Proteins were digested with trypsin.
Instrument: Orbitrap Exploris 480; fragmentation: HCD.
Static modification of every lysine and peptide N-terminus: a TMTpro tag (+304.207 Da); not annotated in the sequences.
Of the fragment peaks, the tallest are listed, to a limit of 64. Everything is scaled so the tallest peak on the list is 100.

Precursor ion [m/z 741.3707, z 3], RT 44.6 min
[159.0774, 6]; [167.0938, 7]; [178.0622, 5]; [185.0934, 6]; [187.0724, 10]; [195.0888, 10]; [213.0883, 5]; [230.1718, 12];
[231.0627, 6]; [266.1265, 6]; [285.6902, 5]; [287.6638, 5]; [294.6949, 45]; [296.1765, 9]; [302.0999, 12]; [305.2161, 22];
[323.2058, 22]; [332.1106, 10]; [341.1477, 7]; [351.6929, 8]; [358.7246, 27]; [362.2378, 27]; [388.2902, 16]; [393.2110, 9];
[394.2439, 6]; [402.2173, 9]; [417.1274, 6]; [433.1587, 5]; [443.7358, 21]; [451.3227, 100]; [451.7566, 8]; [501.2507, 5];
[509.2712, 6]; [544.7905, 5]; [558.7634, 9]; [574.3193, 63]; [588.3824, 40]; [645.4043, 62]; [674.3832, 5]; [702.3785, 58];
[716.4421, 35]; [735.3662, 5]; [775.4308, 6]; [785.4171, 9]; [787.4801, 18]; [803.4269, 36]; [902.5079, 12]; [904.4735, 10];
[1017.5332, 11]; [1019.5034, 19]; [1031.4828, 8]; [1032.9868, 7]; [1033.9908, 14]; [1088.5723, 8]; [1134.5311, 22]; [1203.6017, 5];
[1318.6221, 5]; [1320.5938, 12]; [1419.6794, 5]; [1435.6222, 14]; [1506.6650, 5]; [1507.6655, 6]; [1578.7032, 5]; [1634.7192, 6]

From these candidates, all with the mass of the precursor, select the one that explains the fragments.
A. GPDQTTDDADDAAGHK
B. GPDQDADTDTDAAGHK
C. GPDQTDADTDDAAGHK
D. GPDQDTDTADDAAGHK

Candidate A, GPDQTTDDADDAAGHK.

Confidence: 99%
Explained peaks:
159.0774,internal DA-CO
167.0938,internal GH-CO
185.0934,internal PD-CO
187.0724,internal DA
195.0888,internal GH
213.0883,internal PD
231.0627,internal DD
266.1265,internal AGH
294.6949,y2 2+
302.0999,internal DDA
305.2161,cleaved tag
323.2058,y3 2+
332.1106,internal TDD
341.1477,internal PDQ
358.7246,y4 2+
362.2378,b1
394.2439,y5 2+
417.1274,internal DDAD
433.1587,internal TTDD
451.3227,y1
451.7566,y6 2+
509.2712,y7 2+
544.7905,y8 2+
574.3193,b3
588.3824,y2
645.4043,y3
674.3832,a4
702.3785,b4
716.4421,y4
735.3662,p-H2O 3+
775.4308,a5
785.4171,b5-H2O
787.4801,y5
803.4269,b5
902.5079,y6
904.4735,b6
1017.5332,y7
1019.5034,b7
1088.5723,y8
1134.5311,b8
1203.6017,y9
1318.6221,y10
1320.5938,b10
1419.6794,y11
1435.6222,b11
1506.6650,b12
1507.6655,b12 isotope
1634.7192,b14